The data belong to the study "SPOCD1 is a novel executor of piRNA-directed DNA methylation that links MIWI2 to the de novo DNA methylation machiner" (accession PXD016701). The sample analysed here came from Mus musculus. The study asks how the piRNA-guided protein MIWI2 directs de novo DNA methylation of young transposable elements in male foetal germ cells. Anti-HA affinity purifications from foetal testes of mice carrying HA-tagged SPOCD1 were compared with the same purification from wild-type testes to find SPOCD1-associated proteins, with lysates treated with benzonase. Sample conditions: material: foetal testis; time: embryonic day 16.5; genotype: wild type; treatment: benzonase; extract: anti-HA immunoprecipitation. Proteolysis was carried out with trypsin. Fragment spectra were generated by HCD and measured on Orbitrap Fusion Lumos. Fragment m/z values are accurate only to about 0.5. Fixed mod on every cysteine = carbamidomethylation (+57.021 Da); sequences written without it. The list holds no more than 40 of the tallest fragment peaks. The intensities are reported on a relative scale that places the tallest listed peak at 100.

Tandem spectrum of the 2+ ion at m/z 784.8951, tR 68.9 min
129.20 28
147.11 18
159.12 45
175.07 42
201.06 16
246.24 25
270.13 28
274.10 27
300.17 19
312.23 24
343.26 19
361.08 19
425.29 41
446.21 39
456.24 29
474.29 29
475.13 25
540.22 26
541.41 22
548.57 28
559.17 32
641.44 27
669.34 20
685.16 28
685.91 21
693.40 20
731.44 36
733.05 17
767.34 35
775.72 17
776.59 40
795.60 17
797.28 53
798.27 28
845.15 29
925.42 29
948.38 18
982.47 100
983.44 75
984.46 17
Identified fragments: 159.12 (W immonium) | 175.07 (y1+) | 201.06 (b2+) | 270.13 (b3-H2O+) | 312.23 (y2+) | 425.29 (y3+) | 446.21 (a4+) | 456.24 (b4-H2O+) | 474.29 (b4+) | 540.22 (y4+) | 641.44 (y10++) | 669.34 (y5+) | 775.72 (precursor-H2O++) | 797.28 (y6+) | 798.27 (y6+ 13C) | 925.42 (y7+) | 982.47 (y8+) | 983.44 (y8+ 13C)
Candidates, best first:
1) LSSWLGQQEDIHR (99%)
Modified residues: none; Elemental formula: C68H105N21O22; Calculated mass: 1567.7743 Da; Error: +0.9 ppm; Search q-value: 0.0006; Species: Mus musculus; Observed mass: 1567.776 Da; Residues whose order the peaks leave open: L1-S2